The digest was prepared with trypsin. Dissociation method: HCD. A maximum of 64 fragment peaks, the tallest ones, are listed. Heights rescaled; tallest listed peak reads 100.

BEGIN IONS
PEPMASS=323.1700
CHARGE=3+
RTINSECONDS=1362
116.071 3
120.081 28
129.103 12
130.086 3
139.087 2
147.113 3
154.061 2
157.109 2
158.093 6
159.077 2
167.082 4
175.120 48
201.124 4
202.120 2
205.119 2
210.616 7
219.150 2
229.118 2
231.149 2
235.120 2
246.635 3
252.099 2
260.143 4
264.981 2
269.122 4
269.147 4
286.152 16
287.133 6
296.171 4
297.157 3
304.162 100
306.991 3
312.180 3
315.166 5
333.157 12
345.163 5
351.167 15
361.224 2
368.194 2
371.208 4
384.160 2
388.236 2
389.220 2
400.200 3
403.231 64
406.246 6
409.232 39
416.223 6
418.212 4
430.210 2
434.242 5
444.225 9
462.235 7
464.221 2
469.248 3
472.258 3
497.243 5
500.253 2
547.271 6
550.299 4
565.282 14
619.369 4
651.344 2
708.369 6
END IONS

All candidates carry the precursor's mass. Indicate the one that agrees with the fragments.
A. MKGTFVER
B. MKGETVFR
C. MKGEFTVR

A, MKGTFVER. In terms of matched b and y ions, the counts are 10 for A, 4 for B and 4 for C.

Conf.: very likely, 90%
Fragment annotation: 175.120 y(1), 304.162 y(2), 403.231 y(3), 202.120 y(3)++, 550.299 y(4), 651.344 y(5), 708.369 y(6), 260.143 b(2), 418.212 b(4), 565.282 b(5), 157.109 y(1)-H2O, 158.093 y(1)-NH3, 286.152 y(2)-H2O, 287.133 y(2)-NH3, 400.200 b(4)-H2O, 547.271 b(5)-H2O, 159.077 int GT, 201.124 int VE-CO, 229.118 int VE, 434.242 int KGTF, 120.081 imm. F